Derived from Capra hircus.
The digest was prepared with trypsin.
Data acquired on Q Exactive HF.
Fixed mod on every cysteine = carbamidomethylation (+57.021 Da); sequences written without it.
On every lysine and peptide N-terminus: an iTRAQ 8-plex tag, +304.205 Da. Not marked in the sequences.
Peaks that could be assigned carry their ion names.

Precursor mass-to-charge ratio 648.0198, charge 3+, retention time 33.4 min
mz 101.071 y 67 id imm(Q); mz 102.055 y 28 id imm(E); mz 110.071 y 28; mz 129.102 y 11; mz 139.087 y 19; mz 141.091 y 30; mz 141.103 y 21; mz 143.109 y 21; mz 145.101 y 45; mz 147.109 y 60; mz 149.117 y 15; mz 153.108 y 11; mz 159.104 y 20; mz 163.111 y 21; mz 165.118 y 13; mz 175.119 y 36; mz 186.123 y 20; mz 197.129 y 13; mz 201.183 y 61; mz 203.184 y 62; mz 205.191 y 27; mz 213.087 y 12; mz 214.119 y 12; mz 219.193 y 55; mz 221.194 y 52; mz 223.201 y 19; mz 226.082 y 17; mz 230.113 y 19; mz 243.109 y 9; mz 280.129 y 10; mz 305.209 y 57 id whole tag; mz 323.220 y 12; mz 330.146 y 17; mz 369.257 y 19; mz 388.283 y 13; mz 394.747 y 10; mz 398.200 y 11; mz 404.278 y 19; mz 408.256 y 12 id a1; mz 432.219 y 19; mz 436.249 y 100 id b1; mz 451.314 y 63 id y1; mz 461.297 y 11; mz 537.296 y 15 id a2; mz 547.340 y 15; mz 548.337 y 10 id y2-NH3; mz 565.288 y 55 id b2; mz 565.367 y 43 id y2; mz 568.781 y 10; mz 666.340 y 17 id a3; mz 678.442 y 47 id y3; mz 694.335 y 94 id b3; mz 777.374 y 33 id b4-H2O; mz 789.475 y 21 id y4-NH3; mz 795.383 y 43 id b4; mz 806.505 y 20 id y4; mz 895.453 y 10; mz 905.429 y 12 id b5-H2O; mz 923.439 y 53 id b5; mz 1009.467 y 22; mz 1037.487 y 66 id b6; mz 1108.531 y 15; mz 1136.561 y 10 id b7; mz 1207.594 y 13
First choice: MEETQNVQLNK (0.99)
Modified residues: only the fixed ones | Calculated monoisotopic mass: 1941.0451 Da | Mass error: -3.9 ppm | Share of listed intensity explained: 48% | Bonds covered: 10 of 10 | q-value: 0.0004 | From protein: VPS37B subunit of ESCRT-I (VPS37B, A0A452F130) | Location: 35-45 | Taxon: Capra hircus | Residues whose order the peaks leave open: none